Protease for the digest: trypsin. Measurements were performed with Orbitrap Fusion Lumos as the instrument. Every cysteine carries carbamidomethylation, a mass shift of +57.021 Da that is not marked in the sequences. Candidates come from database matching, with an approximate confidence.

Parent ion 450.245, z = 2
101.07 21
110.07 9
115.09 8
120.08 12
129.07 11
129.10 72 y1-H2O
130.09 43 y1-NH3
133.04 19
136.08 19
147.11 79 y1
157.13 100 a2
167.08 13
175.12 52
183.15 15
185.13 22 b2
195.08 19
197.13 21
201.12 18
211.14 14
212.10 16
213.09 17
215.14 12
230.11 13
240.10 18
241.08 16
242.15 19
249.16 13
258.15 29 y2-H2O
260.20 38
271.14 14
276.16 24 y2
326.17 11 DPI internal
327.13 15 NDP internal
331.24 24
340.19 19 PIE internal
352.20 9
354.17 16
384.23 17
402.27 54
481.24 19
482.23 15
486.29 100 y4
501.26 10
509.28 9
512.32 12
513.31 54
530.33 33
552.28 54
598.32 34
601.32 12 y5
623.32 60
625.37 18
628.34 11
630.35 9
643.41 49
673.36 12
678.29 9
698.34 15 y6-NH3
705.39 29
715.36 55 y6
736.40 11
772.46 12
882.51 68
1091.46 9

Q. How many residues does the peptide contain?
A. The peptide is 8 residues long.

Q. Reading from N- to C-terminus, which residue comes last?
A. Residue: lysine (K).

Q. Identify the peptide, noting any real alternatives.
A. ALNDPIEK (confidence 0.99)
Looks chimeric with: QELQAALK, charge 2, m/z 450.76; its peaks: 260.20: y2, 331.24: y3, 402.27: y4, 530.33: y5, 643.41: y6, 772.46: y7